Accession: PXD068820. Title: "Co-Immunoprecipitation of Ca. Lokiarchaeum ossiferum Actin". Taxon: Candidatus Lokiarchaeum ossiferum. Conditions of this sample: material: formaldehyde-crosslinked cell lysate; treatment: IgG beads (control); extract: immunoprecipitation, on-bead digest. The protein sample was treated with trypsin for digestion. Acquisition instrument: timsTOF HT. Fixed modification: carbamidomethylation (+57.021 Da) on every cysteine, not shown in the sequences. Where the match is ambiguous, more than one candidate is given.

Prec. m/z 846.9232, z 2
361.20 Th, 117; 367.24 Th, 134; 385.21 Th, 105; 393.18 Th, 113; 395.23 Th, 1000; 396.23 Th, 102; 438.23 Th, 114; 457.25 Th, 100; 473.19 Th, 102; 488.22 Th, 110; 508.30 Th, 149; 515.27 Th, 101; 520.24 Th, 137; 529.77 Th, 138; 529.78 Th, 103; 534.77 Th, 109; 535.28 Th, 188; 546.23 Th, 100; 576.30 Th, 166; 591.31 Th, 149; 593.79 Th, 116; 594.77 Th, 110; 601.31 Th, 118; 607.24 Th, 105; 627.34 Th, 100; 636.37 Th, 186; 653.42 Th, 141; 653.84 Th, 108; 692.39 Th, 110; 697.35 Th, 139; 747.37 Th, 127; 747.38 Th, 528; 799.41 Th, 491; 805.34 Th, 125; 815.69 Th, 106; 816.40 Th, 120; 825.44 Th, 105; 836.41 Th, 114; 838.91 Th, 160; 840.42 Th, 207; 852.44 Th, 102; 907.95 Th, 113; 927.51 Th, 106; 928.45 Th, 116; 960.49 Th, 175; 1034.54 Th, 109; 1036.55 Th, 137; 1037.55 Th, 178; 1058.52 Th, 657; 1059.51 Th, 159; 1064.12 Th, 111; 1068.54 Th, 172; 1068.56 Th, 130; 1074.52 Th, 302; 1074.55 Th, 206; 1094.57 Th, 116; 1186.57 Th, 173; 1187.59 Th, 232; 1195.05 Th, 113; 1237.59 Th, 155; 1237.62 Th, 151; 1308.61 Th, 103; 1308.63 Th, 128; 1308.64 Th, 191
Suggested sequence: EGVVAYNNVGTEVWR
ID confidence: high
Other candidates: n/a
Modifications: none
Formula: C75H113N21O24
Monoisotopic mass: 1691.8267 Da
Protein match: VCBS repeat-containing protein (NEF87_004126, A0ABY6HWT4)
Protein positions: 2479-2493
Order taken from the database: E1-V4, N8-V9, G10-V13, W14-R15
Ions assigned:
361.20 Th, 117 <y2>; 367.24 Th, 134 <?>; 385.21 Th, 105 <b4>; 393.18 Th, 113 <?>; 395.23 Th, 1000 <?>; 396.23 Th, 102 <?>; 438.23 Th, 114 <b5-H2O>; 457.25 Th, 100 <?>; 473.19 Th, 102 <?>; 488.22 Th, 110 <?>; 508.30 Th, 149 <?>; 515.27 Th, 101 <?>; 520.24 Th, 137 <?>; 529.77 Th, 138 <?>; 529.78 Th, 103 <?>; 534.77 Th, 109 <?>; 535.28 Th, 188 <?>; 546.23 Th, 100 <?>; 576.30 Th, 166 <?>; 591.31 Th, 149 <?>; 593.79 Th, 116 <?>; 594.77 Th, 110 <?>; 601.31 Th, 118 <?>; 607.24 Th, 105 <?>; 627.34 Th, 100 <?>; 636.37 Th, 186 <?>; 653.42 Th, 141 <?>; 653.84 Th, 108 <?>; 692.39 Th, 110 <?>; 697.35 Th, 139 <?>; 747.37 Th, 127 <?>; 747.38 Th, 528 <y6>; 799.41 Th, 491 <?>; 805.34 Th, 125 <?>; 815.69 Th, 106 <?>; 816.40 Th, 120 <?>; 825.44 Th, 105 <?>; 836.41 Th, 114 <?>; 838.91 Th, 160 <?>; 840.42 Th, 207 <?>; 852.44 Th, 102 <?>; 907.95 Th, 113 <?>; 927.51 Th, 106 <?>; 928.45 Th, 116 <b9-H2O>; 960.49 Th, 175 <y8>; 1034.54 Th, 109 <?>; 1036.55 Th, 137 <?>; 1037.55 Th, 178 <?>; 1058.52 Th, 657 <?>; 1059.51 Th, 159 <?>; 1064.12 Th, 111 <?>; 1068.54 Th, 172 <?>; 1068.56 Th, 130 <?>; 1074.52 Th, 302 <y9>; 1074.55 Th, 206 <?>; 1094.57 Th, 116 <?>; 1186.57 Th, 173 <?>; 1187.59 Th, 232 <?>; 1195.05 Th, 113 <?>; 1237.59 Th, 155 <y10>; 1237.62 Th, 151 <?>; 1308.61 Th, 103 <?>; 1308.63 Th, 128 <y11>; 1308.64 Th, 191 <?>